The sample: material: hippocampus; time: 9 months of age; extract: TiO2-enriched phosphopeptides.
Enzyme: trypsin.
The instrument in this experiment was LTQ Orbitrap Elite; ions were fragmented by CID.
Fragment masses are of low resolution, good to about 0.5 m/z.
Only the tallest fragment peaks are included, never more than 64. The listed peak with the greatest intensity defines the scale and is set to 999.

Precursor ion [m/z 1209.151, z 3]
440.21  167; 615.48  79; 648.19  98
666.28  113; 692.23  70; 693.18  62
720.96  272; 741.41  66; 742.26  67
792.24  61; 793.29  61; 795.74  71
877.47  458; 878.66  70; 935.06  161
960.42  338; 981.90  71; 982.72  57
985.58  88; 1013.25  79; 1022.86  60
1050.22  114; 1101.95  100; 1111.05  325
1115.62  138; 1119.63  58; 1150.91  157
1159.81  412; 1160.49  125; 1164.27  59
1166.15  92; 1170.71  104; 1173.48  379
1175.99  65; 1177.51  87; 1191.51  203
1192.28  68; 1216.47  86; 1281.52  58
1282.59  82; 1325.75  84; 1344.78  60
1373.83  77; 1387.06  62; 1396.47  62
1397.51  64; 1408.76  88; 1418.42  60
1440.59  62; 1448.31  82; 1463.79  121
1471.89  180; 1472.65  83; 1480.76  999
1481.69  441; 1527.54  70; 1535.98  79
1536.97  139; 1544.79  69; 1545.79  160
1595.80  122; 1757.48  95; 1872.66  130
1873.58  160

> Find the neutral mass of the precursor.
3624.431 Da, i.e. (m/z − 1.00728) × 3.

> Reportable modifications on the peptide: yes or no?
Yes, namely carbamidomethylation on C11 and phosphorylation on T32.

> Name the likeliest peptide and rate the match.
NSAYTEPGDSC[Carbamidomethyl]VDMETDPSEGPGPGDPAGGGT[Phospho]PPAR (99%)

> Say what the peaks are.
* 440.21 = y4
* 615.48 = y13²⁺
* 648.19 = b6-H2O
* 666.28 = b6
* 692.23 = y15²⁺
* 720.96 = y16²⁺
* 792.24 = y8
* 877.47 = y19²⁺
* 935.06 = y20²⁺
* 960.42 = y10
* 985.58 = y21²⁺ or b18²⁺
* 1050.22 = y22²⁺
* 1115.62 = y23²⁺
* 1170.71 = b22²⁺
* 1281.52 = b12
* 1396.47 = b13
* 1397.51 = b13 M+1
* 1408.76 = b28-H2O²⁺
* 1440.59 = y16
* 1480.76 = y30²⁺
* 1527.54 = b14
* 1544.79 = b32-H3PO4²⁺
* 1595.80 = y32²⁺
* 1872.66 = b17
* 1873.58 = b17 M+1